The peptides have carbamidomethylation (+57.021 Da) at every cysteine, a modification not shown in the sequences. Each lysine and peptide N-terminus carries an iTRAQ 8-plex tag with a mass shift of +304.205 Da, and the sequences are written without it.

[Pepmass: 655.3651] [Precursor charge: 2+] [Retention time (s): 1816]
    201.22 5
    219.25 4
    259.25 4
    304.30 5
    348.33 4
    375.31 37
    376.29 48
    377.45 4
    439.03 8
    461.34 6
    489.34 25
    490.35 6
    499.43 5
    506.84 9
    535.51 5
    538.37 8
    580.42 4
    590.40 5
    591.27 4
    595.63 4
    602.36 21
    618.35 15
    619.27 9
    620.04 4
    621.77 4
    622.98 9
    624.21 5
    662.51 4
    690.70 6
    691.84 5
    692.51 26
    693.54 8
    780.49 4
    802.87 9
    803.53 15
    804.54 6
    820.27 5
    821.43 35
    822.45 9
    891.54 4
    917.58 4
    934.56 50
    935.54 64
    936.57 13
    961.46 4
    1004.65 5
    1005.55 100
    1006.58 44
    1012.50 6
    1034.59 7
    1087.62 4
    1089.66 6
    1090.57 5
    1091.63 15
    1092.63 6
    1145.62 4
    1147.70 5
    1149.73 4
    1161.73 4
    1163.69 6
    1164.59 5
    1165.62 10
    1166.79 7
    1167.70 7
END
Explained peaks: y2-NH3 at 259.25, a1 at 348.33, y3 at 375.31, b1 at 376.29, b1 13C at 377.45, a2 at 461.34, b2 at 489.34, a3 at 590.40, b3 at 618.35, y6 at 692.51, y6 13C at 693.54, y7 at 821.43, y7 13C at 822.45, y8 at 934.56, b6 at 935.54, b6 13C at 936.57, b7 at 1034.59
Assignment: AIETTDVTR
Confidence in the match: confident
Theoretical neutral mass: 1308.7192 Da | Precursor mass error: -2.7 ppm | Intensity explained: 46% | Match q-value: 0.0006

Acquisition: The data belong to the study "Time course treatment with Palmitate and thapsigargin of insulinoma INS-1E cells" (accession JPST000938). The sample was sourced from Rattus rattus. Sample conditions: material: INS-1E insulinoma cells; strain: INS-1E. Digest: trypsin. Which instrument and fragmentation? LTQ Orbitrap Velos and CID. Fragment tolerance: 0.5 m/z.